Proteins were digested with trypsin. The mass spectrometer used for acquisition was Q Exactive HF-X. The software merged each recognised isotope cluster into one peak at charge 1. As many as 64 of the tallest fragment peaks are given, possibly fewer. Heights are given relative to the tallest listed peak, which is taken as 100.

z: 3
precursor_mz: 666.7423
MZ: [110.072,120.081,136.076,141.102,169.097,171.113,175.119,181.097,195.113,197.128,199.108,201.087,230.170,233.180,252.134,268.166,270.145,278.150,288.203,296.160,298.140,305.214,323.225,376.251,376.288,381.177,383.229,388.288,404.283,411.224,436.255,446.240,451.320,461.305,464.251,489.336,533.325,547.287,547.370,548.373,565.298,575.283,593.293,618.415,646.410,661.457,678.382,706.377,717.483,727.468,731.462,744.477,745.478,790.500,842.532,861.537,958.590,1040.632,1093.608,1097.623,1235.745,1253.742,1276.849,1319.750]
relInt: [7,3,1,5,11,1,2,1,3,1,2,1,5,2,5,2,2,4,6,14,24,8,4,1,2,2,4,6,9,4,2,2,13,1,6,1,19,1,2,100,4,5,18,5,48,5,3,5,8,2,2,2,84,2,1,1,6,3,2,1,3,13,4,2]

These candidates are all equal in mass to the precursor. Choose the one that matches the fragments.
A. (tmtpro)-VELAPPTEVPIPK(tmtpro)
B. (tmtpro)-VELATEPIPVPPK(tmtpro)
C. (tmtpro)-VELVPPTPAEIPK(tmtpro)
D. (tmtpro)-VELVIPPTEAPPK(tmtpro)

Answer: C
The number of matched b and y ions is 6 for A, 5 for B, 13 for C and 7 for D.

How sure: confident, 99%
Annotated peaks: y1 451.320 | y2 548.373 | y3 661.457 | y4 790.500 | y5 861.537 | y6 958.590 | y9 1253.742 | b1 404.283 | b2 533.325 | b3 646.410 | b4 745.478 | b5 842.532 | b7 1040.632 | b4-H2O 727.468 | b10-H2O 1319.750 | a1 376.288 | a3 618.415 | a4 717.483 | internal-PA-CO 141.102 | internal-PA 169.097 | internal-PT-CO 171.113 | internal-PT-H2O 181.097 | internal-PP 195.113 | internal-VP 197.128 | internal-PT 199.108 | internal-AE 201.087 | internal-TPA-H2O 252.134 | internal-TPA 270.145 | internal-PPT-H2O 278.150 | internal-PPT 296.160 | internal-PAE 298.140 | internal-PAEI 411.224 | internal-PPTPA 464.251 | internal-PPTPAE 593.293 | tag ion 305.214